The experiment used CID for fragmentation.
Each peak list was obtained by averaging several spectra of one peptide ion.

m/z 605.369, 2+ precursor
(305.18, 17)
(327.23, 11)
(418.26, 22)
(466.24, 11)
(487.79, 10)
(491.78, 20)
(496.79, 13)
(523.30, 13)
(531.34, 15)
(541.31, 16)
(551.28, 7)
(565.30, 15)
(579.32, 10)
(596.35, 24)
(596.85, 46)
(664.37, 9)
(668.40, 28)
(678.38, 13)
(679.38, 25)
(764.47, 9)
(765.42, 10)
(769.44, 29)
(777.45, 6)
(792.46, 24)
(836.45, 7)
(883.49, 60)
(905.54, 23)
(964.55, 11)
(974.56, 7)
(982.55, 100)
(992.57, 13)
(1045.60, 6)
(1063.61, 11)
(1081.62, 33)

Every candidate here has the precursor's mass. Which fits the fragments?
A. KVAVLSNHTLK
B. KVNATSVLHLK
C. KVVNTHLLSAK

Choose C, KVVNTHLLSAK. The b and y ions that match come to 5 for A, 5 for B and 17 for C.

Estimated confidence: 99%
Peak identities: y3 (305.18); y4 (418.26); y5 (531.34); y6 (668.40); y7 (769.44); y8 (883.49); y9 (982.55); y9^2+ (491.78); y10 (1081.62); y10^2+ (541.31); b3 (327.23); b6 (679.38); b7 (792.46); b8 (905.54); b9 (992.57); b9^2+ (496.79); b10 (1063.61); y9-H2O (964.55); b9-H2O (974.56); b9-H2O^2+ (487.79); b10-H2O (1045.60); b10-H2O^2+ (523.30); a7 (764.47); parent-H2O^2+ (596.35); parent-NH3^2+ (596.85); internal NTHL (466.24)